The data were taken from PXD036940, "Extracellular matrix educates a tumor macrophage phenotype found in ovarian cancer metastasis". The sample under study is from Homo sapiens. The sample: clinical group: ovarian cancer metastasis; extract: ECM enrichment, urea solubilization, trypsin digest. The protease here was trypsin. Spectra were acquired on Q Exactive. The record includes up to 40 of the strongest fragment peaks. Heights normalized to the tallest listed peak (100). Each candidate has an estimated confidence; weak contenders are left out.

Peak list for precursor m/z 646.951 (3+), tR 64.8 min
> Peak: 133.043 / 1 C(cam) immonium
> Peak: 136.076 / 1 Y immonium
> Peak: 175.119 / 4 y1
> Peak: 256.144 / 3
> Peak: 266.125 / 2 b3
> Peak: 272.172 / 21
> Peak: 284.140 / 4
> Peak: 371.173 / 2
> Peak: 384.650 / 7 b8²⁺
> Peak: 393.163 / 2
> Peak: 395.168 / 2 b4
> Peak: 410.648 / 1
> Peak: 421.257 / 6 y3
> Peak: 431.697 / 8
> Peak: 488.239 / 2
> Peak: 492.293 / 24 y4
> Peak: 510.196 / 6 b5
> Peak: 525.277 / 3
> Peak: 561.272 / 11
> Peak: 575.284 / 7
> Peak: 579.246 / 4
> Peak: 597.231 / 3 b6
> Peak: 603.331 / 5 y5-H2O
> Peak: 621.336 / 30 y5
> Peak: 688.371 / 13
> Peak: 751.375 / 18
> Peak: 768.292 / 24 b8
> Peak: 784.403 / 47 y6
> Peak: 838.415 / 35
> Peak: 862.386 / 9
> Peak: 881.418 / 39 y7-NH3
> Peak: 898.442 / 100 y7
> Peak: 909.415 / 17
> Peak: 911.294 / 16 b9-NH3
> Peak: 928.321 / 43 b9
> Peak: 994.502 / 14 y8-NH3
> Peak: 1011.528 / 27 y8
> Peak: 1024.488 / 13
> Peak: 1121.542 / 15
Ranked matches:
* AGHEDSNGC[Carbamidomethyl]INYEAFVR - near certain
PTMs: carbamidomethylation on C9 | Calculated mass: 1937.8326 Da | Cleavages seen: 12 of 16 | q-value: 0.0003 | Organism: Homo sapiens | Observed mass: 1937.831 Da | Peptide ends: one end was not made by the enzyme | Order not shown by the fragments: A1-H3, N7-G8, F15-V16